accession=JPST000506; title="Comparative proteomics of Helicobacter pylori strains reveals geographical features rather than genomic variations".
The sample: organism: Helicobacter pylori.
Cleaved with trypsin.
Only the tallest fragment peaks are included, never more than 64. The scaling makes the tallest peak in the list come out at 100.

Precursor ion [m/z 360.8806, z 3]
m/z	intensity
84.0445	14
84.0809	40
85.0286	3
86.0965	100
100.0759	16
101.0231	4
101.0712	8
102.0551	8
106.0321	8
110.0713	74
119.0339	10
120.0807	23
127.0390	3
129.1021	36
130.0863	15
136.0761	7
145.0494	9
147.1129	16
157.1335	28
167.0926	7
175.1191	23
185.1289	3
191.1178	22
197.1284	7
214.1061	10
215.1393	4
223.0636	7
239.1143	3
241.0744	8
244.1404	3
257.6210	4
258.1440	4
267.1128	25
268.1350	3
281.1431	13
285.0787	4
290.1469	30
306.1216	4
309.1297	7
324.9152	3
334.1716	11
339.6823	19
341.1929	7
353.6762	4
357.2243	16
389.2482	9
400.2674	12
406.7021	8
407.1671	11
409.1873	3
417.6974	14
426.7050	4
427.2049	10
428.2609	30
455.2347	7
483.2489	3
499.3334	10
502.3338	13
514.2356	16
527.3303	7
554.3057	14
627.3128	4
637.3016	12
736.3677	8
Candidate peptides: {"RSLAVVNH(+57.02)K": "90%"}
Modifications: carbamidomethylation on H8
Chemical formula: C46H81N17O13
Theoretical neutral mass: 1079.6200 Da
Precursor error: -0.0 ppm
Matched intensity: 45%
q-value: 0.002
Source protein: Fumarate hydratase class II (fumC, O25883)
Residues: 52-60
Taxon: Helicobacter pylori
Neutral mass: 1079.620 Da
Order not fixed by the main ion series: R1-S2
Annotated peaks: 84.0809 = imm. K-NH3, 86.0965 = imm. L/I, 110.0713 = imm. H, 129.1021 = y1-H2O, 130.0863 = y1-NH3, 147.1129 = y1, 244.1404 = b2, 341.1929 = y2, 357.2243 = b3, 400.2674 = a4, 428.2609 = b4, 455.2347 = y3, 499.3334 = a5, 527.3303 = b5, 554.3057 = y4